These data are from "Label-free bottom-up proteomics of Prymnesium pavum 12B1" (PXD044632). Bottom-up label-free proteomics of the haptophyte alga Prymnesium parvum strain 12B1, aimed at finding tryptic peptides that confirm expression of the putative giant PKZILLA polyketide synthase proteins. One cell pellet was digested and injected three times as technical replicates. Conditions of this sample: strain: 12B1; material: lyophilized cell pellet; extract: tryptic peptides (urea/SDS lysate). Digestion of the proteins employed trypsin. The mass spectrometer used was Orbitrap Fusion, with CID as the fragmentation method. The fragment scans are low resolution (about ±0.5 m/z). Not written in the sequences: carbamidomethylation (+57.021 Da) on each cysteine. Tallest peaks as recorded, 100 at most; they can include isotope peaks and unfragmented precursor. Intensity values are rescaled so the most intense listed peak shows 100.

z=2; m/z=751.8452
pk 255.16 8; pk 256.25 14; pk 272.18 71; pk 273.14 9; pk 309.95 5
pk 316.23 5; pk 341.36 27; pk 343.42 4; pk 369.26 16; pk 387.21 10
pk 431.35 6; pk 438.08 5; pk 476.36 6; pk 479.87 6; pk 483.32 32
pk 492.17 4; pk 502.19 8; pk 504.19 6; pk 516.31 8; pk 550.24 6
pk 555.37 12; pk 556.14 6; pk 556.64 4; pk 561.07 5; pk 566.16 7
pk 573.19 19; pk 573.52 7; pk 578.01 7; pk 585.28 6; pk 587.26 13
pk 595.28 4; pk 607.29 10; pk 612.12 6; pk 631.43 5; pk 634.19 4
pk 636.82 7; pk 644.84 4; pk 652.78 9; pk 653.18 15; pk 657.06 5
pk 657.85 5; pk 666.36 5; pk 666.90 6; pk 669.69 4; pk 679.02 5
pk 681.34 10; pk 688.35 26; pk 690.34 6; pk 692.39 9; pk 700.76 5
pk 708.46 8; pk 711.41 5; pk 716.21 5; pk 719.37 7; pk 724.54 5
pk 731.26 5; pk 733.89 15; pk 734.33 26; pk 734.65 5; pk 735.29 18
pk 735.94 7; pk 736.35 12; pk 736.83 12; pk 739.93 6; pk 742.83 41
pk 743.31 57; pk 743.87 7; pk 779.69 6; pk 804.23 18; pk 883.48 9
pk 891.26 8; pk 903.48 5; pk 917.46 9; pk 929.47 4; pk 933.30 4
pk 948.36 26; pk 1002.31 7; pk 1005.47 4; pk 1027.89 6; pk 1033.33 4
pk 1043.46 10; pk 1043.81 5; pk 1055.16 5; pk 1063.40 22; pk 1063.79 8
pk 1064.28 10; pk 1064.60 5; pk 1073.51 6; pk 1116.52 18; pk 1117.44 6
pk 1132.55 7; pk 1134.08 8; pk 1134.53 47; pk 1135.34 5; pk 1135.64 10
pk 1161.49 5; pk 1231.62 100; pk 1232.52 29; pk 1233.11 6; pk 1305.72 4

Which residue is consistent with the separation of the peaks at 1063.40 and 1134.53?
A gap of 71.13 fits alanine (A), residue mass 71.04.

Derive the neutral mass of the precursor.
By the relation M = (m/z − 1.00728) × 2, M is 1501.676 Da.

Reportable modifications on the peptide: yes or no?
The answer is no.

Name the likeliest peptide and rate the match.
1. VVGIADGSGCAEDPR 0.99

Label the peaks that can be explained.
272.18 y2, 387.21 y3, 516.31 y4, 587.26 y5, 804.23 y7, 891.26 y8, 948.36 y9, 1063.40 y10, 1134.53 y11, 652.78 y13++, 256.25 b3, 369.26 b4, 555.37 b6, 1116.52 b12, 1231.62 b13, 255.16 y2-NH3, 681.34 b8-H2O, 341.36 a4, 743.31 p-H2O++, 1135.34 y11 isotope, 1232.52 b13 isotope

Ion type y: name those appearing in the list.
y2, y3, y4, y5, y7, y8, y9, y10, y11 and y13.

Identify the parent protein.
Glutamate/phenylalanine/leucine/valine/L-tryptophan dehydrogenase C-terminal domain-containing protein (AB1Y20_015066, A0AB34JZN8), residues 700 to 714.

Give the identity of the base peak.
For m/z 1231.62, the assignment is b13: the first 13 residues (VVGIADGSGCAED), charge 1+.

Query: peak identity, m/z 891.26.
m/z 891.26 is assigned as y8, that is, the last 8 residues (SGCAEDPR), charge 1+.